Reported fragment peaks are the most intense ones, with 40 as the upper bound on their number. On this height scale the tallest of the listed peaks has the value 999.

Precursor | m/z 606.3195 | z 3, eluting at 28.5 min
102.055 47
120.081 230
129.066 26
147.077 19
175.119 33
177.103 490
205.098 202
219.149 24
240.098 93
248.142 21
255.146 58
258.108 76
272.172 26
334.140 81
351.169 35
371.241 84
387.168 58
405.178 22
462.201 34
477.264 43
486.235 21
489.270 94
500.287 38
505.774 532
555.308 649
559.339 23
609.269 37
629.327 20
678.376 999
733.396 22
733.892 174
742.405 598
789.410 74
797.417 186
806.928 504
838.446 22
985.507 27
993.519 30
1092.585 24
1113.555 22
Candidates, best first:
#1 GFEQFVVGRPAEEVPR (prob. 99%)
Mods: none | Formula: C82H125N23O24 | Matched intensity: 93% | Cleavages seen: 13 of 15 | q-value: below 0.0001 | Source protein: F420-non-reducing hydrogenase subunit alpha (vhuA, Q6LWL5) | Protein positions: 40-55 | Protein's organism: Methanococcus maripaludis | Residues whose order the peaks leave open: G1-F2, P10-A11
Ion assignments: 102.055 is immonium E, 120.081 is immonium F, 175.119 is y1, 177.103 is a2, 205.098 is b2, 240.098 is int(EQ-18), 255.146 is y2-17, 258.108 is int(EQ), 272.172 is y2, 334.140 is b3, 371.241 is y3, 387.168 is int(FEQ-18), 405.178 is int(FEQ), 462.201 is b4, 477.264 is y8(2+), 500.287 is y4, 505.774 is y9(2+), 555.308 is y10(2+), 609.269 is b5, 629.327 is y5, 678.376 is y12(2+), 733.396 is y13-18(2+), 733.892 is y13-17(2+), 742.405 is y13(2+), 797.417 is y7, 806.928 is y14(2+), 993.519 is y9-17, 1092.585 is y10-17

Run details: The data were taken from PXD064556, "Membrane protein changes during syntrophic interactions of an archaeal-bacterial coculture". Species in the dataset: Nitratidesulfovibrio vulgaris str. Hildenborough and Methanococcus maripaludis S2. The sample: treatment: monoculture; material: whole cells; medium: CCMA medium, anaerobic, 37 °C; time: stationary phase. Protein cleavage by trypsin. Instrument: Orbitrap Exploris 480; fragmentation: HCD.